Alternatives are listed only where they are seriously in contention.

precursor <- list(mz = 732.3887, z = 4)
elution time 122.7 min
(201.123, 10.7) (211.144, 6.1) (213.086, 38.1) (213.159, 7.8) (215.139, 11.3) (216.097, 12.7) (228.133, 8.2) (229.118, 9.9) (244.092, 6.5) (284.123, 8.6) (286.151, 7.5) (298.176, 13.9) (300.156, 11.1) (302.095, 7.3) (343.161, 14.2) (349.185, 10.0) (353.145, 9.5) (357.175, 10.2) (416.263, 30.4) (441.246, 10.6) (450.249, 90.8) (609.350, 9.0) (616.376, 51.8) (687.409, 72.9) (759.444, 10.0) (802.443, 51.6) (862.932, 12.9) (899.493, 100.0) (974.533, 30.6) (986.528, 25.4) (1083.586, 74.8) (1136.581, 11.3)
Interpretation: YGKPLSLSQIVENIDDAPSPDASLLQR
Match confidence: probable
Formula: C128H208N34O44; Calculated monoisotopic mass: 2925.5084 Da; Error: +5.9 ppm; From protein: O-methyltransferase domain-containing protein (GLYMA_12G109800, I1LS00); Organism: Glycine max; Stretches of unproven order: Y1-K3, P4-L7, S8-Q9, I10-A17, S23-L24, L25-R27
Fragment assignments: 416.26 y(3), 616.38 y(5), 687.41 y(6), 802.44 y(7), 899.49 y(8), 450.25 y(8)++, 986.53 y(9), 1083.59 y(10), 349.19 b(3), 759.44 b(7), 974.53 b(9), 286.15 y(2)-NH3, 441.25 y(8)-H2O++, 201.12 internal-LS, 211.14 internal-PL, 213.09 internal-PD, 213.16 internal-IV, 216.10 internal-SQ, 228.13 internal-NI, 229.12 internal-VE, 244.09 internal-EN, 284.12 internal-DAP, 298.18 internal-PLS, 343.16 internal-VEN, 357.18 internal-ENI

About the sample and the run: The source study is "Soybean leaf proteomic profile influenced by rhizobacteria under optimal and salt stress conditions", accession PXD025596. Sample organism: Glycine max. Sample conditions: material: leaf; setting: growth chamber, vermiculite; time: 28 days after planting. The protease used was trypsin. The experiment used Q Exactive HF as its mass spectrometer.